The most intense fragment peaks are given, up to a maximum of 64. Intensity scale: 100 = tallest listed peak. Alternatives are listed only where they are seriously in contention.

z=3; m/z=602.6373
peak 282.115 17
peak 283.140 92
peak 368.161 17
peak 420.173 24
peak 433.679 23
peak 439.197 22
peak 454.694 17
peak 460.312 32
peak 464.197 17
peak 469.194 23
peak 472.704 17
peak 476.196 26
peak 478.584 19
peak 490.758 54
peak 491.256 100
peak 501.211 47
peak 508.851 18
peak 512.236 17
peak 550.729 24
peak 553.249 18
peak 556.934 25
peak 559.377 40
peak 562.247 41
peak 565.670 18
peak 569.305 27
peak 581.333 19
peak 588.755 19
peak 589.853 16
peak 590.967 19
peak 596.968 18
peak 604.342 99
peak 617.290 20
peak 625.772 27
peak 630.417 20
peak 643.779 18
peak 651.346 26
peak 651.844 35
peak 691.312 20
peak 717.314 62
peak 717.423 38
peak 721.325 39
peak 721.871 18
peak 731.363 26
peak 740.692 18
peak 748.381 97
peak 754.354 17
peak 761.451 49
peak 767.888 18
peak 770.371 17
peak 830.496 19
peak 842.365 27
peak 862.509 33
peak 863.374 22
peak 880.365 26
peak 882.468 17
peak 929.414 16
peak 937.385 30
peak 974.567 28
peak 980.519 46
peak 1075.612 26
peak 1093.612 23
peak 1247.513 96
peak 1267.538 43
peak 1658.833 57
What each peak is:
283.14,a2
368.16,b3
460.31,y4
472.70,b9 2+
559.38,y5
588.76,b11 2+
596.97,precursor-NH3 3+
630.42,y6
651.35,y13 2+
651.84,y13 2+ M+1
717.31,b14 2+
748.38,y15 2+
761.45,y7
862.51,y8
1247.51,b12
1658.83,y16
Peptide matches:
- FYGHSHGGTTMAVSLLK (high)
Elemental formula: C81H124N22O23S; Calculated monoisotopic mass: 1804.8930 Da; Share of listed intensity explained: 35%; Cleavages seen: 10 of 16; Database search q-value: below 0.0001; From protein: Complement component 1, q subcomponent-like 4 like isoform X1 (c1ql4l, A0A9Q9Z878); Protein positions: 136-152; Precursor neutral mass: 1804.890 Da; Residues the ladder does not order: S5-T9, L15-K17

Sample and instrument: The peptides result from digestion with trypsin. The mass spectrometer was timsTOF Pro.